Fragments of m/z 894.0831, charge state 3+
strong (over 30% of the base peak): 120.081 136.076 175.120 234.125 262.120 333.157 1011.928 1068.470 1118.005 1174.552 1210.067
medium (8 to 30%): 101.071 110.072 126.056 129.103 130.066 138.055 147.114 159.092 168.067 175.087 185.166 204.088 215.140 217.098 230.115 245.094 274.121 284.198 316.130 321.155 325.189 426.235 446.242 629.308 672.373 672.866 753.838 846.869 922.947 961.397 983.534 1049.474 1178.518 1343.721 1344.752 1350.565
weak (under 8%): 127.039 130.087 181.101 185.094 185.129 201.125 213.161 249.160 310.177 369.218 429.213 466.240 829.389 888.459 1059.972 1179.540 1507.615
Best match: NFALVITNDADRGGEGYT(fo)EYGAYR
Probability correct: 80%
Alternatives: none in contention
Observed mass: 2679.227 Da
Peaks accounted for: {"333.157": "b3", "262.120": "b2", "1068.470": "y19^2+", "234.125": "a2", "1118.005": "y20^2+", "136.076": "immonium Y", "120.081": "immonium F", "1011.928": "y18^2+", "1210.067": "y22^2+", "175.120": "y1", "846.869": "y15^2+", "446.242": "b4", "316.130": "b3-NH3", "753.838": "y13^2+", "629.308": "y5", "185.166": "LV-CO internal", "961.397": "y17^2+", "1350.565": "y12", "245.094": "b2-NH3", "215.140": "IT internal", "284.198": "ALV internal", "321.155": "y2-NH3", "185.129": "AL internal", "213.161": "LV internal", "429.213": "b4-NH3", "466.240": "y4"}

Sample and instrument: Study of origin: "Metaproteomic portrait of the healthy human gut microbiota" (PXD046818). Sample details: organism: human gut metagenome; material: feces; clinical group: healthy. enzyme=trypsin. MS2 spectra: HCD, acquired on orbitrap.